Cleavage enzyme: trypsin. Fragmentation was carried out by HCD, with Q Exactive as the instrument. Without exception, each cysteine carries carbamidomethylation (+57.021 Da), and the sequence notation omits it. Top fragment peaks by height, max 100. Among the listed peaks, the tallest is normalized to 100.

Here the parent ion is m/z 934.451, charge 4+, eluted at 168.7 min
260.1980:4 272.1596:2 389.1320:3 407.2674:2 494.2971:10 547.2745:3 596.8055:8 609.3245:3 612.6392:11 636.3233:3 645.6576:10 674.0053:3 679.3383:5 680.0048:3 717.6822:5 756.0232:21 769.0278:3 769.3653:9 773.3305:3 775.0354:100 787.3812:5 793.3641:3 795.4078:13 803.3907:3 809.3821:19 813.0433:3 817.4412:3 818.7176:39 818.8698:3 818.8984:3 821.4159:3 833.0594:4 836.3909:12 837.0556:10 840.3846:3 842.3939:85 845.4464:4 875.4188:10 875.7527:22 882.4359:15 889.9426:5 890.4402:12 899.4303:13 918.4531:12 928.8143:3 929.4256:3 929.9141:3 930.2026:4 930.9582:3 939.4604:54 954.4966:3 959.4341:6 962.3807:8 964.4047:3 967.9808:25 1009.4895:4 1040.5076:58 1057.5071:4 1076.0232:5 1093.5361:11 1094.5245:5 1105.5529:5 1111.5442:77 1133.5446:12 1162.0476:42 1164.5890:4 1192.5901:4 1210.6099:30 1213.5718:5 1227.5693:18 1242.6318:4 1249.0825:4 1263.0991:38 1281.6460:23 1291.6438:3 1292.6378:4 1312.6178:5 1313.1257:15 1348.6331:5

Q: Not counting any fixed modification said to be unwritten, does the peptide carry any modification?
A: Modifications to report: none.

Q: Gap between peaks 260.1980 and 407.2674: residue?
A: The gap equals 147.0694 and corresponds to phenylalanine (F), which has a residue mass of 147.0684.

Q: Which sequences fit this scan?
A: GDRAGVLAGHDNRVSCLGVTDDGMAVATGSWDSFLK
Estimated probability: 99%
Runners-up: none in contention

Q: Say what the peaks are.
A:
260.1980,y2+
272.1596,internal-VAT
389.1320,internal-TDDG
407.2674,y3+
494.2971,y4+
547.2745,y10-H2O++
596.8055,y11-H2O++
609.3245,y5+
612.6392,b18+++
645.6576,b19+++
679.3383,b20+++
717.6822,b21+++
756.0232,b22+++
775.0354,b23+++
795.4078,y6+
818.7176,b24+++
842.3939,b25+++
875.4188,b26+++
875.7527,b26+++ M+1
882.4359,y7+
889.9426,b17++
918.4531,b18++
930.2026,precursor-NH3++++
939.4604,y8+
967.9808,b19++
1009.4895,b20-H2O++
1040.5076,y9+
1076.0232,b21++
1093.5361,y31+++
1094.5245,y10-NH3+
1111.5442,y10+
1133.5446,b22++
1162.0476,b23++
1192.5901,y11-H2O+
1210.6099,y11+
1227.5693,b24++
1263.0991,b25++
1281.6460,y12+
1312.6178,b26++

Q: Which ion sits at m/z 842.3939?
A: mz=842.3939; ion=b25+++; description=the first 25 residues (GDRAGVLAGHDNRVSCLGVTDDGMA), charge 3+